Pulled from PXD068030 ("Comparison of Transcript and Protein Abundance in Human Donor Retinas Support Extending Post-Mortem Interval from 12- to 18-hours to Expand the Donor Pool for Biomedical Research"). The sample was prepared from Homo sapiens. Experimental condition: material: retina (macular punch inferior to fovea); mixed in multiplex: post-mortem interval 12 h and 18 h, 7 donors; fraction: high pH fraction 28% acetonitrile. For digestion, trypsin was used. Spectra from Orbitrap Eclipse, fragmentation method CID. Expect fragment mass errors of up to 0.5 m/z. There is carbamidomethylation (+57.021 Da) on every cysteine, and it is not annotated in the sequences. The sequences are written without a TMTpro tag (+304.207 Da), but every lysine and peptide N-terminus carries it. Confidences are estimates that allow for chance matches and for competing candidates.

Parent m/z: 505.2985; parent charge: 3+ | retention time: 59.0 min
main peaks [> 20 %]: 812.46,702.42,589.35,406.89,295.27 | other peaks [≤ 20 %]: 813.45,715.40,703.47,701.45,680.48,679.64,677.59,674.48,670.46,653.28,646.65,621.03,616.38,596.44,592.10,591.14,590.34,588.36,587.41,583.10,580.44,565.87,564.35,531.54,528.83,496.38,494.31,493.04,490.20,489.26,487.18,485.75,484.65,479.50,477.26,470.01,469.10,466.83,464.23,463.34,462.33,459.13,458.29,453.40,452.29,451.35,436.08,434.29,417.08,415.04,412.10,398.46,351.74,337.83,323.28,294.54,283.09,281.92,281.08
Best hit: FHIPQEALVR (99%)
Modified residues: only the fixed ones
Molecular formula: C64[13C]7H113N17[15N]2O17
Calculated monoisotopic mass: 1512.8737 Da
Precursor mass error: -0.0 ppm
Cleavages seen: 7 of 9
Taxon: Homo sapiens
Order taken from the database: A7-L8, V9-R10
Peak identities:
* 295.27 = b2++
* 351.74 = b3++
* 406.89 = y7++
* 452.29 = b1
* 453.40 = b1 isotope
* 458.29 = y4
* 463.34 = y8++
* 528.83 = b6++
* 587.41 = y5
* 588.36 = y5 isotope
* 589.35 = b2
* 590.34 = b2 isotope
* 621.03 = b8++
* 674.48 = a3
* 702.42 = b3
* 703.47 = b3 isotope
* 715.40 = y6
* 812.46 = y7
* 813.45 = y7 isotope